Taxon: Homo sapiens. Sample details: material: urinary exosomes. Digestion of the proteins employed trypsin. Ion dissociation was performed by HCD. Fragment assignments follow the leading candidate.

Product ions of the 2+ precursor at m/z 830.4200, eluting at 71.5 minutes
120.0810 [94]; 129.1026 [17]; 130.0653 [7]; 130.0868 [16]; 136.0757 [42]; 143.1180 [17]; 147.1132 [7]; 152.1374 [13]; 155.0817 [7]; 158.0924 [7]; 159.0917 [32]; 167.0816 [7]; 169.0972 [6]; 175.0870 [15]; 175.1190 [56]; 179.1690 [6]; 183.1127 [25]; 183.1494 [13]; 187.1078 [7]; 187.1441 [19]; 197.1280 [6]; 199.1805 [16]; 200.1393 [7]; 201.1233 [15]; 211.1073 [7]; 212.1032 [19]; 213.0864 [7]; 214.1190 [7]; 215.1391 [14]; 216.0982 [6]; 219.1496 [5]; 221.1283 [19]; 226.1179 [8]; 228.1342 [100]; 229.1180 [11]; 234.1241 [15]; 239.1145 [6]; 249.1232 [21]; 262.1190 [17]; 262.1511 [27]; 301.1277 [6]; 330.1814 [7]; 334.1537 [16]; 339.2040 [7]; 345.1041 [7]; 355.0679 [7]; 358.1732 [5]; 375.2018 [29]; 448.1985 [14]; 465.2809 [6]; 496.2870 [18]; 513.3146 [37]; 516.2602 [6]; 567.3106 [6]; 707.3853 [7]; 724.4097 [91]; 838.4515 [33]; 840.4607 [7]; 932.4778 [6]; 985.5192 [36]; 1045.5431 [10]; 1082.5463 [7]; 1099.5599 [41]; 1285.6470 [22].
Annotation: y1 (175.1190), y4 (513.3146), y6 (724.4097), y7 (838.4515), y8 (985.5192), y9 (1099.5599), y10 (1285.6470), b2 (228.1342), b3 (375.2018), y1-NH3 (158.0924), y4-NH3 (496.2870), y6-NH3 (707.3853), y9-NH3 (1082.5463), b2-NH3 (211.1073), b3-NH3 (358.1732), a2 (200.1393), int NP (212.1032), int NF-CO (234.1241), int NF (262.1190), int WN (301.1277), int FW (334.1537), int PLQ (339.2040), int NFW (448.1985), imm. F (120.0810), imm. W (159.0917)
Best hit: LNFWNFNPNPLQR 0.99
Mods: none | Molecular formula: C78H110N22O19 | Intensity explained: 61% | Protein match: Sodium-coupled monocarboxylate transporter 1 (SLC5A8, Q8N695) | Location: 227-239 | Species: Homo sapiens | Measured neutral mass: 1658.825 Da